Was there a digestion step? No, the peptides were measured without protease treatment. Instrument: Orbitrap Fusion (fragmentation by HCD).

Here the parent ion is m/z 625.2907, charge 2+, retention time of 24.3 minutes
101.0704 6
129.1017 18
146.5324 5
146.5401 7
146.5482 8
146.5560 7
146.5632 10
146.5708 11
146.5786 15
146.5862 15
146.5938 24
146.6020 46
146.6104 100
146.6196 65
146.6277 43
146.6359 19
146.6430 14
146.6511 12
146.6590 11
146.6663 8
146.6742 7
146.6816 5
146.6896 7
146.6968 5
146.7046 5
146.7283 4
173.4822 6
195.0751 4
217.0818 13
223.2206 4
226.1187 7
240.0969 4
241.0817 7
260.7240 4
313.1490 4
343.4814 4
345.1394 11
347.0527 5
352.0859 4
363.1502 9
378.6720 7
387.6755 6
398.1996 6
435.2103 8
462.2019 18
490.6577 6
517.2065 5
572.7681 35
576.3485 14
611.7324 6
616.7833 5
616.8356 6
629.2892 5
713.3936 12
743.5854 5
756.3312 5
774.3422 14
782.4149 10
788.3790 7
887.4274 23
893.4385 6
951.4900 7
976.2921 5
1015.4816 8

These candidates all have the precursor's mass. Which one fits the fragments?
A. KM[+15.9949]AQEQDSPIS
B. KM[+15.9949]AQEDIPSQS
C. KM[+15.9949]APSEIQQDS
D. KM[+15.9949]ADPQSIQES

Best fit: D
Matched b and y fragment ions: 1 for A, 1 for B, 1 for C and 8 for D.

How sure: 99%
Identified fragments: 572.7681 b10²⁺; 887.4274 b8; 462.2019 b4; 774.3422 b7; 217.0818 y2-H2O; 345.1394 y3-H2O; 363.1502 y3; 435.2103 b8-H2O²⁺; 1015.4816 b9; 378.6720 b7-H2O²⁺; 951.4900 b9-CH4SO; 788.3790 y7; 101.0704 imm Q; 387.6755 b7²⁺; 398.1996 b4-CH4SO; 756.3312 b7-H2O; 313.1490 PQS internal